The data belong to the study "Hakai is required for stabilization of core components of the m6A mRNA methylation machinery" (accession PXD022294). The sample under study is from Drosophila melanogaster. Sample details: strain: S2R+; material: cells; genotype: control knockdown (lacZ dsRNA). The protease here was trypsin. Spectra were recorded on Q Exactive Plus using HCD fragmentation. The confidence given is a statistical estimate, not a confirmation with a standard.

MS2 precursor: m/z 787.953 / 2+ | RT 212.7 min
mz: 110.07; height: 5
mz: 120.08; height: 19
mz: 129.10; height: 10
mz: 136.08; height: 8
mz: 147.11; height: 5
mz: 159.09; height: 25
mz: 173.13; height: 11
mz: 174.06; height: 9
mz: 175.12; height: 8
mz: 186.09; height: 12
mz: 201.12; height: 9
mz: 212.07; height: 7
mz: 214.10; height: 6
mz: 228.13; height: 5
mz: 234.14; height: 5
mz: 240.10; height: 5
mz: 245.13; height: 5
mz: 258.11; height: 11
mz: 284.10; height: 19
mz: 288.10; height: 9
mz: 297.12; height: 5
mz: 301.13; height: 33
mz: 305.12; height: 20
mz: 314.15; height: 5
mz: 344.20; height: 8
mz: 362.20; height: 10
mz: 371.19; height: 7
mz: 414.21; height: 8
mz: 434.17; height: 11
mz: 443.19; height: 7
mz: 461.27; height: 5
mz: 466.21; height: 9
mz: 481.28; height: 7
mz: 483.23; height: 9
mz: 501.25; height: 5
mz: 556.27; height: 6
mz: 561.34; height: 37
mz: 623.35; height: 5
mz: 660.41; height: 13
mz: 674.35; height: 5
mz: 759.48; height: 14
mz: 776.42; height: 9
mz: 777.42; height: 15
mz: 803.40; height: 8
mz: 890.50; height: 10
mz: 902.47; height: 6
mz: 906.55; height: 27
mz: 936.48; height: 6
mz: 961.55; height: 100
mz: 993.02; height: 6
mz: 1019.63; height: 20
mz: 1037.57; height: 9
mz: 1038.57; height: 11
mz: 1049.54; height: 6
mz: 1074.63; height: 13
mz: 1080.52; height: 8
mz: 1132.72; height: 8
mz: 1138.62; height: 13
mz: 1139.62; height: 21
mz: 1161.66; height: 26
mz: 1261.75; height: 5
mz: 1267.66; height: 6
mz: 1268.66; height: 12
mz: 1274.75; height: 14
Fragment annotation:
147.11 y1
561.34 y5
660.41 y6
759.48 y7
906.55 y8
1019.63 y9
1132.72 y10
1261.75 y11
186.09 b2
314.15 b3
443.19 b4
556.27 b5
129.10 y1-H2O
201.12 y2-NH3
297.12 b3-NH3
344.20 internal-VPF
371.19 internal-QEL
120.08 immonium F
Top candidate: GQQELLFVVPFVAK
Confidence: 99%
Alternatives: -
Modified residues: none
Molecular formula: C76H119N17O19
Monoisotopic mass: 1573.8868 Da
Matched intensity: 28%
Bond coverage: 9 of 13
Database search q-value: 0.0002
Organism: Drosophila melanogaster
Observed mass: 1573.891 Da